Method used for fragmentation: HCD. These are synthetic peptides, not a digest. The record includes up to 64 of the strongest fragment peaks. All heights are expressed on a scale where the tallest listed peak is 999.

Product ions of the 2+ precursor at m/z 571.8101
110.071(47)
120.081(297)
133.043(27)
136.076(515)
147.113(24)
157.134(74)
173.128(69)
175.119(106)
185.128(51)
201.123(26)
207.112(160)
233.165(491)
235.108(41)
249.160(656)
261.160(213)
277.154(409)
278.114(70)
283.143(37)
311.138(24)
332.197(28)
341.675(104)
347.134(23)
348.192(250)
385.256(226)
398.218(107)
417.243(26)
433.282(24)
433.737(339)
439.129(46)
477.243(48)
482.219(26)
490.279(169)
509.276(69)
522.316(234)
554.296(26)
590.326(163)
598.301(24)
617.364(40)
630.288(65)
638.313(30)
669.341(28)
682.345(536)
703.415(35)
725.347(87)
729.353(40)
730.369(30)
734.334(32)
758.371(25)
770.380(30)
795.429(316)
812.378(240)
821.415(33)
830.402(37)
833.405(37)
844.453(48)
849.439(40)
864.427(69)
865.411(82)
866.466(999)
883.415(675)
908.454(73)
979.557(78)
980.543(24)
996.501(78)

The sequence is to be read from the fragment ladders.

Precursor m/z 571.8101 at 2+ works out to 1141.606 Da neutral mass.

Here is the y series, read from the C-terminus and starting from water plus a proton (19.018):
y1 175.119: +156.101 = R
y3 385.256: +210.137 = a gap consistent with L/I + P
y4 522.316: +137.060 = H
y5 682.345: +160.029 = C(+57.02)
y6 795.429: +113.084 = L/I
y7 866.466: +71.037 = A
y8 979.557: +113.091 = L/I
Step from the final y ion to the whole peptide (MH+): 163.06 = Y

b ladder (N-terminus first), start = proton (1.007):
b2 277.154: +276.147 = a gap consistent with L/I + Y
b3 348.192: +71.038 = A
b? 758.371: +410.179 = a stretch of undetermined residues
Whole peptide (MH+, less water) minus the last b ion: 366.23 = a stretch of undetermined residues

What the steps support is YLALC[+57.0215]H(210.137 Da)R; they leave the rest open. Each L may be isoleucine.

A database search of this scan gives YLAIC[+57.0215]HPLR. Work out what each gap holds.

- PL: calculated 210.137, observed 210.137
Its calculated mass is 1141.607 Da, and the precursor gives 1141.606.

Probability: 99%
Marked peaks: H immonium at 110.071, C(cam) immonium at 133.043, Y immonium at 136.076, internal-LA-CO at 157.134, y1 at 175.119, internal-LA at 185.128, a2 at 249.160, b2 at 277.154, y5(2+) at 341.675, b3 at 348.192, y3 at 385.256, y6(2+) at 398.218, y7(2+) at 433.737, internal-AIC[+57.0215]H at 482.219, y8(2+) at 490.279, y4 at 522.316, y5 at 682.345, a6 at 730.369, b6 at 758.371, y6 at 795.429, y7-NH3 at 849.439, y7 at 866.466, y8 at 979.557
Likely co-fragmented peptide: HLSPYATLTVGDSSHK (3+, m/z 571.63): y1 at 147.113, b5 at 598.301, y6 at 630.288, y7 at 729.353, b7 at 770.380, y8 at 830.402